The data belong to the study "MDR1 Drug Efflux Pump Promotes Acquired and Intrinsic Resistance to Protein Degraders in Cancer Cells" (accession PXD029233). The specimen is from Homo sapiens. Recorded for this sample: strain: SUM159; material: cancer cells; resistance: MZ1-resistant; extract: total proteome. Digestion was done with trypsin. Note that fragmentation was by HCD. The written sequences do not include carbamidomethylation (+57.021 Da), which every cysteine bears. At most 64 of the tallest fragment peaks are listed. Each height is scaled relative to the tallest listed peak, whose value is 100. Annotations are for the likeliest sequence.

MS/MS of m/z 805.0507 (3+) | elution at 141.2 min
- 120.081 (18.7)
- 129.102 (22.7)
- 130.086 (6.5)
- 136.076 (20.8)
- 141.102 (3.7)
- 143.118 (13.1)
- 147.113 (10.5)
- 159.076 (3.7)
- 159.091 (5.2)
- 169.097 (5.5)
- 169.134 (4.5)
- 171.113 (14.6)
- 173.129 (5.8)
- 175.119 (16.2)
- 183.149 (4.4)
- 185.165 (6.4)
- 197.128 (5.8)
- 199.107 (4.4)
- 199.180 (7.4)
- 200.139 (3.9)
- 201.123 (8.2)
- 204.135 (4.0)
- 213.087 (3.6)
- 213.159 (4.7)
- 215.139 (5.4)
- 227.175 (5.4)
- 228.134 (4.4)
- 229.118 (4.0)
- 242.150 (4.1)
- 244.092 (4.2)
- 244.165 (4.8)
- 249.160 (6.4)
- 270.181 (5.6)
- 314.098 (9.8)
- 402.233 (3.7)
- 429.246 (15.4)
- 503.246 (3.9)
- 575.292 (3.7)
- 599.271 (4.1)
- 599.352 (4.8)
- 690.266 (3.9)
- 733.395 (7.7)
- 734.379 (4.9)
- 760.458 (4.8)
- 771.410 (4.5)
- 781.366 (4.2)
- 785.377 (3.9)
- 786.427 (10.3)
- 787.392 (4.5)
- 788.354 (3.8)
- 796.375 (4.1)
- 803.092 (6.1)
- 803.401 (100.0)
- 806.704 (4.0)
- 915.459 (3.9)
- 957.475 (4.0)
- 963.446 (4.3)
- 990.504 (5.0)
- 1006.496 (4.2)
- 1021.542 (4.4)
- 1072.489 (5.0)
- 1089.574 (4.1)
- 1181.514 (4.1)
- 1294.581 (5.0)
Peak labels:
* 120.081 = F immonium
* 143.118 = a2+
* 171.113 = b2+
* 175.119 = y1+
* 270.181 = b3+
* 429.246 = y4-NH3+
* 963.446 = y18++
* 1072.489 = y20++
Ranked matches:
1) GLVAM[Oxidation]ANAGSHDNGSQFFFTLGR [tentative, 60%]
Observed mass: 2412.130 Da